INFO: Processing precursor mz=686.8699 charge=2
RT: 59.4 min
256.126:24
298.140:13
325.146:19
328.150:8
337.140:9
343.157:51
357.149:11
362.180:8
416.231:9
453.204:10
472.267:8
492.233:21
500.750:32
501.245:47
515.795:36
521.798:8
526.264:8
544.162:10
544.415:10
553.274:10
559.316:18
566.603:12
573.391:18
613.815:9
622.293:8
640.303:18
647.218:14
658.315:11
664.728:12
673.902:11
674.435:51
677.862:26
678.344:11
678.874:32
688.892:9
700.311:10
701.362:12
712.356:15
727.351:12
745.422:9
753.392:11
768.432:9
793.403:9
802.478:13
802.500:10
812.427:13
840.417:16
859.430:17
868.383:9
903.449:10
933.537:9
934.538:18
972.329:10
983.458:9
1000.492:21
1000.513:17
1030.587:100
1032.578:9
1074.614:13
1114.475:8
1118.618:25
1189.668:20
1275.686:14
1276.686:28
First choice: PSASPMQTLSIIK
Match confidence: 0.99
Modified residues: none
Precursor mass error: -13.1 ppm
Share of listed intensity explained: 38%
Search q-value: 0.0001
Measured neutral mass: 1371.725 Da
Peptide ends: one end was not made by the enzyme
Matched peaks: 256.126 [b3]; 325.146 [b4-H2O]; 343.157 [b4]; 515.795 [y9 2+]; 559.316 [y10 2+]; 573.391 [y5]; 658.315 [internal PMQTLS]; 674.435 [y6]; 677.862 [parent-H2O 2+]; 802.500 [y7]; 933.537 [y8]; 983.458 [b10-NH3]; 1000.492 [b10]; 1030.587 [y9]; 1275.686 [y12]

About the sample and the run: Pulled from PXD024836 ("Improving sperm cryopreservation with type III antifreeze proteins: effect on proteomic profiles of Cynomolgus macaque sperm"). Recorded for this sample: organism: Macaca fascicularis; material: sperm. Digested with trypsin. Instrument = timsTOF Pro.